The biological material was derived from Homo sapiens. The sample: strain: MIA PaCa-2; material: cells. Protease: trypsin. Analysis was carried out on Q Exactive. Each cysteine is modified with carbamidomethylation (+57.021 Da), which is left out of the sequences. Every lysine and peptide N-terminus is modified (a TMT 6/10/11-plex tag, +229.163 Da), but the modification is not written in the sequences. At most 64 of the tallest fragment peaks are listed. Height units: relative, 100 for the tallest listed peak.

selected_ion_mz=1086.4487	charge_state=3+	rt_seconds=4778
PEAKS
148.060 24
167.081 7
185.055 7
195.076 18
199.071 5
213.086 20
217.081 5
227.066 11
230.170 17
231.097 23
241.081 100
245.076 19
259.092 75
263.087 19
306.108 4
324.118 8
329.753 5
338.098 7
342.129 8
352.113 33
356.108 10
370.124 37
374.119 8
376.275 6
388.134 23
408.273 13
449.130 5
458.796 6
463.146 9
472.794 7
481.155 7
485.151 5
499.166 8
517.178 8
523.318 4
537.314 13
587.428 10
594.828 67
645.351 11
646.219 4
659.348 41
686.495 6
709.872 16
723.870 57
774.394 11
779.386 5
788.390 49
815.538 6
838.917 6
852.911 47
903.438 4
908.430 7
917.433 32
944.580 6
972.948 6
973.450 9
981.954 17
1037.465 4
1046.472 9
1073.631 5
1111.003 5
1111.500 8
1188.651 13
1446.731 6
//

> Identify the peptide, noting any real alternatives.
KVEEEDEEEEEEEEEEEEEEDE
How sure: firm

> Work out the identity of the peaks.
148.060: y1; 230.170: cleaved tag; 231.097: int EE-CO; 241.081: int EE-H2O; 245.076: y2-H2O; 259.092: int EE; 263.087: y2; 370.124: int EEE-H2O; 374.119: y3-H2O; 388.134: int EEE; 408.273: b3^2; 472.794: b4^2; 517.178: int EEEE; 537.314: b5^2; 587.428: b1; 594.828: b6^2; 659.348: b7^2; 686.495: b2; 723.870: b8^2; 779.386: b9-H2O^2; 788.390: b9^2; 815.538: b3; 852.911: b10^2; 908.430: b11-H2O^2; 917.433: b11^2; 944.580: b4; 972.948: b12-H2O^2; 973.450: b12-NH3^2; 981.954: b12^2; 1037.465: b13-H2O^2; 1046.472: b13^2; 1073.631: b5; 1111.003: b14^2; 1111.500: b14^2 iso1; 1188.651: b6; 1446.731: b8